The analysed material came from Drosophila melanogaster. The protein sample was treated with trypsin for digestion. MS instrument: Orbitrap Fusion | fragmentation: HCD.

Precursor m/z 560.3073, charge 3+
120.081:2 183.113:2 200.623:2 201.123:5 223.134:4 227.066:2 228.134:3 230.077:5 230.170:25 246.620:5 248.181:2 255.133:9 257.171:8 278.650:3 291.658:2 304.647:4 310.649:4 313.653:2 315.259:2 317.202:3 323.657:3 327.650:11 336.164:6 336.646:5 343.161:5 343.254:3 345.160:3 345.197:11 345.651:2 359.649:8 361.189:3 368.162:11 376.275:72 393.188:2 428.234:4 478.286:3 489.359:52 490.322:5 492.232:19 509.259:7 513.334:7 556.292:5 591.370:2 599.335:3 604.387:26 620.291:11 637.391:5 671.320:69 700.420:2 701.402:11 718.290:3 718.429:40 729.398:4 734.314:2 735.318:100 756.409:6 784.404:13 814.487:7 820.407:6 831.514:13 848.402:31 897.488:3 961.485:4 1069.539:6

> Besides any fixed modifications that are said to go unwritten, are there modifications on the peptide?
Yes. To report: a TMT 6/10/11-plex tag on the N-terminus, oxidation on M2 and a TMT 6/10/11-plex tag on K10.

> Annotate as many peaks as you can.
735.318 [b4+] | 376.275 [y1+] | 671.320 [b4-CH4SO+] | 489.359 [y2+] | 718.429 [y4+] | 848.402 [b5+] | 604.387 [y3+] | 230.170 [tag ion] | 492.232 [b2+] | 784.404 [b5-CH4SO+] | 831.514 [y5+] | 345.197 [b1+] | 701.402 [y4-NH3+] | 620.291 [b3+] | 814.487 [y5-NH3+] | 820.407 [a5+] | 230.077 [internal ND] | 343.161 [internal LND] | 556.292 [b3-CH4SO+] | 428.234 [b2-CH4SO+] | 961.485 [b6+] | 228.134 [internal LN] | 897.488 [b6-CH4SO+] | 718.290 [b4-NH3+] | 317.202 [a1+] | 700.420 [y4-H2O+]

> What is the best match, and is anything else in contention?
(tmt)-DM(ox)QDILNDLK(tmt) - 0.99

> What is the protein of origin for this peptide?
GH08937p (ND-24, Q7JYN2), residues 220 to 229.